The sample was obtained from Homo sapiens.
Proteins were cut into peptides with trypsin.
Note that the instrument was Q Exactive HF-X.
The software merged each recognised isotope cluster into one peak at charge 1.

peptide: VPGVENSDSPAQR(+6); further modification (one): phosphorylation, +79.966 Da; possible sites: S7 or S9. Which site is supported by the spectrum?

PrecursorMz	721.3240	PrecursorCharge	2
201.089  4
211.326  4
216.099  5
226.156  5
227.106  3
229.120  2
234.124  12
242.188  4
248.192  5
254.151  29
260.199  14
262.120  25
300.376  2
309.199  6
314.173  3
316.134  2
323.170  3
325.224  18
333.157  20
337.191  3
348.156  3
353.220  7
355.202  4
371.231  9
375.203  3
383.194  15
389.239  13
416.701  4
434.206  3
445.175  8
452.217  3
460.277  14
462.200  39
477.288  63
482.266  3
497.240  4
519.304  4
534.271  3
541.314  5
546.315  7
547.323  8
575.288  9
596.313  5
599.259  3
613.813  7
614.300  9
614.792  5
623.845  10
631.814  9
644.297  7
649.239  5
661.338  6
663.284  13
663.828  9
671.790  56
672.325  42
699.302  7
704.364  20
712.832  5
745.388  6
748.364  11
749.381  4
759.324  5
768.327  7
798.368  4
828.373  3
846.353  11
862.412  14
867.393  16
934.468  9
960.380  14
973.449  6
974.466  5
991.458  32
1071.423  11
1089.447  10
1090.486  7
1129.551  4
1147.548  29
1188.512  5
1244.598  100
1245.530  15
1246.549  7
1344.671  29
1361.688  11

S9 accounts for y5 at 644.297, y6 at 759.324 and b8 at 798.368, which S7 cannot do. Assigned site S9: VPGVENSDS(ph)PAQR(+6).

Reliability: 0.99
Fragment assignments: 226.16 [a3], 229.12 [int(VE)], 254.15 [b3], 309.20 [y2], 325.22 [a4], 353.22 [b4], 383.19 [int(PGVE)], 477.29 [y4], 482.27 [b5], 497.24 [int(PGVEN)], 546.32 [y5-H3PO4], 596.31 [b6], 644.30 [y5], 661.34 [y6-H3PO4], 663.28 [y12-NH3^2], 671.79 [y12^2], 672.33 [precursor-H3PO4^2], 748.36 [y7-H3PO4], 759.32 [y6], 798.37 [b8], 846.35 [y7], 862.41 [y8-H3PO4], 867.39 [b9-H3PO4], 960.38 [y8], 991.46 [y9-H3PO4], 1071.42 [y9-H2O], 1089.45 [y9], 1147.55 [y11-H3PO4], 1188.51 [y10], 1244.60 [y12-H3PO4], 1245.53 [y11]